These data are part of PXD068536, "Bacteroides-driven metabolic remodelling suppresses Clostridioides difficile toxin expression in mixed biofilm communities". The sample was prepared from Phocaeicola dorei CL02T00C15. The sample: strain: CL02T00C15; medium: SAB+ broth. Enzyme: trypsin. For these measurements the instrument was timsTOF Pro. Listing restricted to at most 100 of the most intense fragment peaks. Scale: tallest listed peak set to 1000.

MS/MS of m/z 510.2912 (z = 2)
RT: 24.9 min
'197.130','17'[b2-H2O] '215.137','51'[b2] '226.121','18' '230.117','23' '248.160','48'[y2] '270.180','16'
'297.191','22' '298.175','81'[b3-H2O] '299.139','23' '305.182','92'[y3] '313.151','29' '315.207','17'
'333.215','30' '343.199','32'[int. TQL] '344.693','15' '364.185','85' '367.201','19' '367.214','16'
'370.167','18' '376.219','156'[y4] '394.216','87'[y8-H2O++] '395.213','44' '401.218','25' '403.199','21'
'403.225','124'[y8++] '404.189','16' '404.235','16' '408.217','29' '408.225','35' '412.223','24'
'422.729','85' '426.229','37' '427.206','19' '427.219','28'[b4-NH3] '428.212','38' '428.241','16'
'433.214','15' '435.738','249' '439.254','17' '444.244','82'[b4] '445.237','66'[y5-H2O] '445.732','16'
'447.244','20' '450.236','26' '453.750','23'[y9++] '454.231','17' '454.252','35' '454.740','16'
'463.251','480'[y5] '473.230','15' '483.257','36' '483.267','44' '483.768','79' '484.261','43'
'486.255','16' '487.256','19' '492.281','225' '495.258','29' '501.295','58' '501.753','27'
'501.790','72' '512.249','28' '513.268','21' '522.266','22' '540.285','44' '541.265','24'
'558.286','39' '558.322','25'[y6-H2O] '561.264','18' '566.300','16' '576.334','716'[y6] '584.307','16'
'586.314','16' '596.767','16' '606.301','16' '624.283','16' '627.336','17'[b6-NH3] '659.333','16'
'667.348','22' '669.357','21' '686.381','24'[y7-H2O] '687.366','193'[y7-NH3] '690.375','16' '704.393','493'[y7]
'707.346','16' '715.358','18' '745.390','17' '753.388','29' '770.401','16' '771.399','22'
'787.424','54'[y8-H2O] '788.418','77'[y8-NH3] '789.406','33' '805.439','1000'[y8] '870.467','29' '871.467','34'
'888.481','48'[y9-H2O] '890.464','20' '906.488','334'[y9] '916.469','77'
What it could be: {"LTTQLSAGTK": "secure"}
Modified residues: none | Calculated monoisotopic mass: 1018.5659 Da | Precursor error: +1.9 ppm | Intensity explained: 64% | Bonds covered: 8 of 9 | Observed mass: 1018.568 Da